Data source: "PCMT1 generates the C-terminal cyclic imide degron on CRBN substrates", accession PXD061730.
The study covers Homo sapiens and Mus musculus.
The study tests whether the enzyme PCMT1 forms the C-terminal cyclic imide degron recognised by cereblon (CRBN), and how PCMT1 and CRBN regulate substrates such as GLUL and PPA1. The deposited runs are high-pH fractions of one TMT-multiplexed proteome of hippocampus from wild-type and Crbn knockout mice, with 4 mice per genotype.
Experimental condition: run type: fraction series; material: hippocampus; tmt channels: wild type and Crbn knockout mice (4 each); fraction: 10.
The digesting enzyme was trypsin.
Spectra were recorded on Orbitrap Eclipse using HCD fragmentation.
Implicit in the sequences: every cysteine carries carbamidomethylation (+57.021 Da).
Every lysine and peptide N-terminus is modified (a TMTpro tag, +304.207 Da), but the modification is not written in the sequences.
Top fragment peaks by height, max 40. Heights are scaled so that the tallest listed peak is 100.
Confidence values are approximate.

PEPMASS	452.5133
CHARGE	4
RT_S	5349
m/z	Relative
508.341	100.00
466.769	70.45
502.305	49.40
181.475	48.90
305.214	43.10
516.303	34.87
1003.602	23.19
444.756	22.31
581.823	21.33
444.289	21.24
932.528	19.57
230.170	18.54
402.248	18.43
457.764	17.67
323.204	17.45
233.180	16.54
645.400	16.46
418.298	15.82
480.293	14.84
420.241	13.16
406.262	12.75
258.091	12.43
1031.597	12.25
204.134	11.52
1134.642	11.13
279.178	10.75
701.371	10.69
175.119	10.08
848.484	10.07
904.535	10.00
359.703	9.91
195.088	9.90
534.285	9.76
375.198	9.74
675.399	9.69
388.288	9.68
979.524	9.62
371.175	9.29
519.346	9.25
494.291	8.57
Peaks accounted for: y(2) +GK = 508.341, y(3) +H = 645.400, y(3)++ = 323.204, b(3)++ +RPC = 359.703, b(5) +LT = 932.528, b(5)++ = 466.769, b(6) +V = 1031.597, b(6)++ = 516.303, b(7)++ +M = 581.823, b(3)-NH3 = 701.371, b(5)-H2O++ = 457.764, a(5) = 904.535, a(6) = 1003.602, int. HG = 195.088, int. PC = 258.091, int. PCL = 371.175, whole tag = 305.214
Sequence: RPCLTVMHGK
Probability: 99%
Modified residues: only the fixed ones
Calculated mass: 1806.0254 Da
Explained intensity: 54%
Measured neutral mass: 1806.024 Da
Stretches of unproven order: R1-C3, L4-T5, G9-K10